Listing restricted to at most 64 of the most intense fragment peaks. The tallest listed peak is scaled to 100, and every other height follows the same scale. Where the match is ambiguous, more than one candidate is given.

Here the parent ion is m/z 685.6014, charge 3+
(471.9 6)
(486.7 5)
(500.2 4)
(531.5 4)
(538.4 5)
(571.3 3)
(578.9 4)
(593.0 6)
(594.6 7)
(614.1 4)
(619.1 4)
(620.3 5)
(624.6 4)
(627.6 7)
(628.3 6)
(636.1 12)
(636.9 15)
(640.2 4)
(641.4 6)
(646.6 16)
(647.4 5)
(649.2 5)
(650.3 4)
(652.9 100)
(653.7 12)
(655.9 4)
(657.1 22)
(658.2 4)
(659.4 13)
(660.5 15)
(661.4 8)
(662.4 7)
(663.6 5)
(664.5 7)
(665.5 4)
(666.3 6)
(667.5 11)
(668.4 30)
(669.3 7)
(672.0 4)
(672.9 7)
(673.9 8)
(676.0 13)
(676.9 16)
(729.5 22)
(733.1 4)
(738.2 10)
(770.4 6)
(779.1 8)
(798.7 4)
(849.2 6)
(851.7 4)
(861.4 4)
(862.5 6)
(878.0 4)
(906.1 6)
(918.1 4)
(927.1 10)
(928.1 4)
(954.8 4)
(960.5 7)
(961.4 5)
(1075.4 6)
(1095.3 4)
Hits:
1) LPMGSQC(cam)SVDLES(ph)AS(ph)GEK (fairly confident, 90%)
Molecular formula: C76H129N21O37P2S2; Calculated monoisotopic mass: 2053.7775 Da; Intensity explained: 32%; Bonds covered: 6 of 17; Neutral mass: 2053.782 Da; Residues the ladder does not order: L1-S8, L11-E12, S15-K18
Peak annotations: 500.2 -> y4; 571.3 -> y5; 640.2 -> y6-98; 652.9 -> precursor-98^3+; 659.4 -> b12^2+; 729.5 -> b14-98^2+; 738.2 -> y6; 861.4 -> b8; 960.5 -> b9; 961.4 -> b9 isotope; 1075.4 -> b10; 1095.3 -> y9

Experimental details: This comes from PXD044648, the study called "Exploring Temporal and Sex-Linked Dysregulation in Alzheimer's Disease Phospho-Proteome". organism=Mus musculus. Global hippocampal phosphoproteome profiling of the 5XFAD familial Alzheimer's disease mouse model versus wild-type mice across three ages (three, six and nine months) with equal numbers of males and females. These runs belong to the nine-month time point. Recorded for this sample: material: hippocampus; time: 9 months of age; extract: TiO2-enriched phosphopeptides. Enzymatic digestion was performed using trypsin. Mass spectrometer LTQ Orbitrap Elite, fragmentation CID. Fragment m/z values are accurate only to about 0.5.